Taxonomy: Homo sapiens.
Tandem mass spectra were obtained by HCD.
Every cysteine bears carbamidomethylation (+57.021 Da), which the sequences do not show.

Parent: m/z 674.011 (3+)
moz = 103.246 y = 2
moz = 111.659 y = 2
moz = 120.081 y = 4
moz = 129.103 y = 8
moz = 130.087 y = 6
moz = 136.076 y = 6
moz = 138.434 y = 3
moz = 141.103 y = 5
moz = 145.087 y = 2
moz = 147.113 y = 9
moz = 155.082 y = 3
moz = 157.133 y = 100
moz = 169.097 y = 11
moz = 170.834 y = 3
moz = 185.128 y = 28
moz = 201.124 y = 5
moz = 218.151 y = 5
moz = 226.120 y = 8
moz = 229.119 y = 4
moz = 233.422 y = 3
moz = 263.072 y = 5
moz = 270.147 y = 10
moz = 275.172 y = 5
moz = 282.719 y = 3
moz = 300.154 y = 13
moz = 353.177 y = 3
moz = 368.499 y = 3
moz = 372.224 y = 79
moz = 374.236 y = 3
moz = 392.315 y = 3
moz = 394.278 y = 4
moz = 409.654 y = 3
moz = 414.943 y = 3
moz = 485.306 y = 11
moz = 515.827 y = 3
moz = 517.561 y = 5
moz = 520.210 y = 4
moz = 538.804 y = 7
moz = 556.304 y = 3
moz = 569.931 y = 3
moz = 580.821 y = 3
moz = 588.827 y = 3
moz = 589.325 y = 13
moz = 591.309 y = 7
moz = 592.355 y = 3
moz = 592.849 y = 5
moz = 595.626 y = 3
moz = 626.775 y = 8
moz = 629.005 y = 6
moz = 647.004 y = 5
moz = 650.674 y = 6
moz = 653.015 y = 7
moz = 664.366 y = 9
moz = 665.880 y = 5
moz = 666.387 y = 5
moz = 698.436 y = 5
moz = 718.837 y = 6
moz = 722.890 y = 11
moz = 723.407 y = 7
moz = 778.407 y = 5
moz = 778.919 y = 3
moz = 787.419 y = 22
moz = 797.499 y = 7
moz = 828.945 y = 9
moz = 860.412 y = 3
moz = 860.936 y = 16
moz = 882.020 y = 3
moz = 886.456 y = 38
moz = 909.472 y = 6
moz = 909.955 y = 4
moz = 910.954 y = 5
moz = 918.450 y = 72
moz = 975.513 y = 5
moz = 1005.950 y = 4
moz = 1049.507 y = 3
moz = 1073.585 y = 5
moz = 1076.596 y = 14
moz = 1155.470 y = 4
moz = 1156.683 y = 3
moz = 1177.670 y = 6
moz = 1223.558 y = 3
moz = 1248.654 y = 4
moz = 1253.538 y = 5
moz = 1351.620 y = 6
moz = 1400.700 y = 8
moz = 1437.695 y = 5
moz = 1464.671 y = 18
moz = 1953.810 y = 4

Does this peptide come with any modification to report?
Yes, the following: oxidation on M4.

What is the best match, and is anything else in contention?
1. ALDM[Oxidation]ENFRTEVNVLPGAK: secure

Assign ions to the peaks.
imm F 120.081 | y1-H2O 129.103 | y1-NH3 130.087 | y1 147.113 | internal PG 155.082 | a2 157.133 | b2 185.128 | y2-NH3 201.124 | y2 218.151 | internal PGA 226.120 | internal LD 229.119 | internal DM[Oxidation] 263.072 | y3 275.172 | b3 300.154 | y4 372.224 | y5 485.306 | y11 2+ 592.355 | y12 2+ 665.880 | y12 2+ isotope 666.387 | b12 2+ 718.837 | y13 2+ 722.890 | y14-H2O 2+ 778.407 | y14-NH3 2+ 778.919 | y14 2+ 787.419 | y8 797.499 | y15 2+ 860.936 | y16-CH4SO 2+ 886.456 | y16-NH3 2+ 909.955 | y16 2+ 918.450 | b10 1223.558

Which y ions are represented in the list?
y1, y2, y3, y4, y5, y8, y11, y12, y13, y14, y15 and y16.

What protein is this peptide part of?
Inter-alpha-trypsin inhibitor heavy chain H2 (ITIH2, P19823), residues 159 to 176.

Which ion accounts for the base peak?
What appears at m/z 157.133 is a2, namely the first 2 residues (AL), charge 1+, minus CO.

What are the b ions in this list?
b2, b3, b10 and b12.